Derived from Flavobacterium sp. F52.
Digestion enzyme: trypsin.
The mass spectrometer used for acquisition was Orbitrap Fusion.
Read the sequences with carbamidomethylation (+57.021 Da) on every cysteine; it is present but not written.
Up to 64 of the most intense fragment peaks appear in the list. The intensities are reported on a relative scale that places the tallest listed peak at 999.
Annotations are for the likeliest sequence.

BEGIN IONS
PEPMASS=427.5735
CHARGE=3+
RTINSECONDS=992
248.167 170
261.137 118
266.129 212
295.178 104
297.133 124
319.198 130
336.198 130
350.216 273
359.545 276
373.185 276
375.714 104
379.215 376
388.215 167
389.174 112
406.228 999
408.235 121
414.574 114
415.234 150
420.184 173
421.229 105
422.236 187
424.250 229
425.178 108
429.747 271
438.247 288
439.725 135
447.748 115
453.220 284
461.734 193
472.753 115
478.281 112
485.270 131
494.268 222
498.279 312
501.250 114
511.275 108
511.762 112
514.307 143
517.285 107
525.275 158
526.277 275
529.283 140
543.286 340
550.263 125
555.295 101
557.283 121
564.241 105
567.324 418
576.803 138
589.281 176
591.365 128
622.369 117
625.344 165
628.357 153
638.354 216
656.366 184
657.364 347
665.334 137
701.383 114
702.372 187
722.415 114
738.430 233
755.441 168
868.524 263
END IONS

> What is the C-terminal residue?
Lysine, symbol K.

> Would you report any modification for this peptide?
Nope.

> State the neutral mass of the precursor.
From (m/z − 1.00728) × 3 we get 1279.699 Da.

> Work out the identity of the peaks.
319.198: y3
406.228: y4
543.286: y5
656.366: y6
755.441: y7
868.524: y8
359.545: y10(3+)
567.324: y11(2+)
526.277: b5
625.344: b6
738.430: b7
438.247: b8(2+)
517.285: b10(2+)
388.215: y4-H2O
525.275: y5-H2O
638.354: y6-H2O
472.753: b9-H2O(2+)
498.279: a5
350.216: internal HLV

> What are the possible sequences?
FGAHLVIHSATK
Probability: 0.99
Other possibilities: none